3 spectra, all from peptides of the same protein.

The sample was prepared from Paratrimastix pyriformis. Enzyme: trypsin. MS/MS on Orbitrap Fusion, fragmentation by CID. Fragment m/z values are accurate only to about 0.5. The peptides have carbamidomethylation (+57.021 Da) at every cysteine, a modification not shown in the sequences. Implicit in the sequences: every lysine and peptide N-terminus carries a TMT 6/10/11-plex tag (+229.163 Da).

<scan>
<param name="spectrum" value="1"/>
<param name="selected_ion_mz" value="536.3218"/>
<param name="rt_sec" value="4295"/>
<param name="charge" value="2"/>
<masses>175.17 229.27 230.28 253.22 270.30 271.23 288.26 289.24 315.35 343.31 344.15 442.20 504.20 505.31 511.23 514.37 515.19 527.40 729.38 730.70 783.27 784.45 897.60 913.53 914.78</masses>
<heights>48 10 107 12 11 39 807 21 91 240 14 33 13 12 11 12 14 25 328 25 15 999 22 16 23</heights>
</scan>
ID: IPAGTDLR (99%)
Annotation: 175.17 y_1, 271.23 y_2-NH3, 288.26 y_2, 315.35 a_1, 343.31 b_1, 527.40 parent-H2O^2, 729.38 y_7, 784.45 b_6, 897.60 b_7

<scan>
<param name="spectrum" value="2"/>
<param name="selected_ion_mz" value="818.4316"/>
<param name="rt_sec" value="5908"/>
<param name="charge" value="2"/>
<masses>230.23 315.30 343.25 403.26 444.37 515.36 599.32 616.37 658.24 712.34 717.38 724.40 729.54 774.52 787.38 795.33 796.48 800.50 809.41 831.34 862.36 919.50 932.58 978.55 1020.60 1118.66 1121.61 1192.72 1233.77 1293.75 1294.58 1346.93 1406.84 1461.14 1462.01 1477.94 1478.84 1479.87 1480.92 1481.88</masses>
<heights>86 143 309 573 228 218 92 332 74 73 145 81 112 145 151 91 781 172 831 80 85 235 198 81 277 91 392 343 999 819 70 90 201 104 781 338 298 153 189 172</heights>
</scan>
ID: LTATTGGTWDIDR (99%)
Annotation: 315.30 a_1, 343.25 b_1, 403.26 y_3, 444.37 b_2, 515.36 b_3, 616.37 b_4, 717.38 b_5, 774.52 b_6, 787.38 y_6-H2O, 809.41 parent-H2O^2, 831.34 b_7, 862.36 y_7, 919.50 y_8, 932.58 b_8, 1020.60 y_9, 1118.66 b_9, 1121.61 y_10, 1192.72 y_11, 1233.77 b_10, 1293.75 y_12, 1294.58 y_12 13C, 1346.93 b_11, 1462.01 b_12

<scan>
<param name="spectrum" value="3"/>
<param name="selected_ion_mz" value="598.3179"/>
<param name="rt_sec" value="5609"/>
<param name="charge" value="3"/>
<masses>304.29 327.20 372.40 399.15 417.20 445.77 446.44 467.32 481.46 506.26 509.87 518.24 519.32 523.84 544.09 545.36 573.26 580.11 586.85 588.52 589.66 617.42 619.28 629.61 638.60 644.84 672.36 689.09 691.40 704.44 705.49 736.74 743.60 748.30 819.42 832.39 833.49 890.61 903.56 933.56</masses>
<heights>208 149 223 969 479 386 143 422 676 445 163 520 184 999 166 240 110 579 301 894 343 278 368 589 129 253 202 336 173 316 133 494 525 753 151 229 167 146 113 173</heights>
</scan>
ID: DGNGVAFAQSVTIER (99%)
Annotation: 304.29 y_2, 372.40 b_6^2, 417.20 y_3, 445.77 b_7^2, 481.46 b_8^2, 518.24 y_4, 519.32 y_4 13C, 545.36 b_9^2 or a_4, 573.26 b_4, 580.11 b_10-H2O^2, 617.42 y_5, 629.61 b_11-H2O^2, 638.60 b_11^2, 672.36 b_5, 689.09 b_12^2, 704.44 y_6, 705.49 y_6 13C, 743.60 b_6, 832.39 y_7, 890.61 b_7, 903.56 y_8

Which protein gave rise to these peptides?
Uncharacterized protein (PAPYR_3225, A0ABQ8UN28).

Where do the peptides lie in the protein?
IPAGTDLR (22-29), DGNGVAFAQSVTIER (251-265), LTATTGGTWDIDR (288-300).

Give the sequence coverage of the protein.
11%, that is 36 of 328 residues.